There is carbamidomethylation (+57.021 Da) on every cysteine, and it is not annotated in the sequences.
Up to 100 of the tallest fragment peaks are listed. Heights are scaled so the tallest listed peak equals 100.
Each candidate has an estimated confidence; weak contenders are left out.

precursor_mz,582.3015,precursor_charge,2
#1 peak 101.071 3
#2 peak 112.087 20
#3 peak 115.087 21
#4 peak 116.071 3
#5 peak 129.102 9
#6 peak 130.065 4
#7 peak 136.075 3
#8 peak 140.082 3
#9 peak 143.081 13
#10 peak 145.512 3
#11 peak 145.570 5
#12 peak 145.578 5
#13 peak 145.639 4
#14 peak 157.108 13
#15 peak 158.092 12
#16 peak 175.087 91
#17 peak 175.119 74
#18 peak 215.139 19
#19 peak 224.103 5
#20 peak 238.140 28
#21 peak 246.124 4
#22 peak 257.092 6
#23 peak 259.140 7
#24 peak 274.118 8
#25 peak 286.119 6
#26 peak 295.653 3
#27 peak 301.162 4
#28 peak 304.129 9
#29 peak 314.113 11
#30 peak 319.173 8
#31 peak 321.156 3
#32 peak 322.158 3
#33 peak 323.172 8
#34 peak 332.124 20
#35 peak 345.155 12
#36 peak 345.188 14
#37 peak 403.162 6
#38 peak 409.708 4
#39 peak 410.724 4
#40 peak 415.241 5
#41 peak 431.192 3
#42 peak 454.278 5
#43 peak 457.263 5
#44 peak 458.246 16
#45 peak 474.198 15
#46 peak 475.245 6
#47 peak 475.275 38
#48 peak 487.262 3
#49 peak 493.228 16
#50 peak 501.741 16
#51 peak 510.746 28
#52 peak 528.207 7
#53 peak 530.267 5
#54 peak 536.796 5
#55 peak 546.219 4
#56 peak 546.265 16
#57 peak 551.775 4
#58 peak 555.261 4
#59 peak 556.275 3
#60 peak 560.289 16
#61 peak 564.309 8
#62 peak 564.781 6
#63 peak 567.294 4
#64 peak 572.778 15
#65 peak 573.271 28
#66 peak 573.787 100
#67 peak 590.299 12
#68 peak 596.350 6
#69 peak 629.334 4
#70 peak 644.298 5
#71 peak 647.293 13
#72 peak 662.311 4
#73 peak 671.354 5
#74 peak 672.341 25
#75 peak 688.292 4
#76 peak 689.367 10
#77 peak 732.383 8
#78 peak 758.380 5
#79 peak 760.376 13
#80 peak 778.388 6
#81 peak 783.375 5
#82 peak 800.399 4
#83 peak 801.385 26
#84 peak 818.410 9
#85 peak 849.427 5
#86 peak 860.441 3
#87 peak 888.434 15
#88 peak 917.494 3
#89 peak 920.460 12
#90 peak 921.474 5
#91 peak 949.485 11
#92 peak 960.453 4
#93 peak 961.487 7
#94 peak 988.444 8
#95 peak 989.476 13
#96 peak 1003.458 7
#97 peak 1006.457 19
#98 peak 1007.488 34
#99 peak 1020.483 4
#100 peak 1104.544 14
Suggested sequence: RSAATCLQTR
Assignment confidence: 99%
Modified residues: only the fixed ones
Mass error: +0.7 ppm
Explained intensity: 30%
Cleavages seen: 9 of 9
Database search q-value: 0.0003
Source protein: [Pyruvate dehydrogenase [acetyl-transferring]]-phosphatase 1, mitochondrial (PDP1, Q9P0J1)
Peaks accounted for: 101.071 = Imm-Q; 112.087 = Imm-R-NH3; 157.108 = y1-H2O+; 158.092 = y1-NH3+; 175.119 = y1+; 259.140 = y2-NH3+; 487.262 = b5+; 573.787 = parent-NH3++; 647.293 = b6+; 732.383 = a7+; 760.376 = b7+; 778.388 = y6+; 849.427 = y7+; 860.441 = a8+; 888.434 = b8+; 920.460 = y8+; 961.487 = a9+; 989.476 = b9+; 1007.488 = y9+

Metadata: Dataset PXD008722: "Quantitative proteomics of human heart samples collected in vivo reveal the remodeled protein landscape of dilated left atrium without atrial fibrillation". The sample is from Homo sapiens. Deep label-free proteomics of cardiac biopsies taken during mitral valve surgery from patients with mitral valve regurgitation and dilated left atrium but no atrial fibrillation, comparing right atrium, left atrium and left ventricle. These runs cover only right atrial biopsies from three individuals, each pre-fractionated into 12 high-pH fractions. Recorded for this sample: material: right atrium biopsy; clinical group: mitral valve regurgitation; fraction: 10. Digestion was done with trypsin. Instrument: Q Exactive; fragmentation: HCD.